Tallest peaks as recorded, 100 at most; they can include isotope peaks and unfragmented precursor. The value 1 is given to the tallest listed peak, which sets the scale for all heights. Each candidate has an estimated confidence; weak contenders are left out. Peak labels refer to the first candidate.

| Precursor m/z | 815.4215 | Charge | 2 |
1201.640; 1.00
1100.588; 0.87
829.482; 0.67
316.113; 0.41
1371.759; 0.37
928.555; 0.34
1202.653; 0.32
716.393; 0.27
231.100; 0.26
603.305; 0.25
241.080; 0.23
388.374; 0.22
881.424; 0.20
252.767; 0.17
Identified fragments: a2 = 231.10; b2-H2O = 241.08; b3 = 316.11; y5 = 603.31; y6 = 716.39; y7 = 829.48; y8 = 928.56; y10 = 1100.59; y11 = 1201.64; y11 M+1 = 1202.65; y13 = 1371.76
Proposed peptide: EEGLTGDVLLDEALR [secure, 99%]
Modifications: none
Calculated mass: 1628.8257 Da
Bonds covered: 8 of 14
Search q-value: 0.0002
Organism: Ramazzottius varieornatus
Stretches of unproven order: G6-D7, D11-R15

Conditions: The study's record names Ramazzottius varieornatus and Hypsibius exemplaris. Experimental condition: material: storage cells; treatment: starved 48 h. Proteolysis was carried out with trypsin. Run on Orbitrap Exploris 480, fragmented with HCD.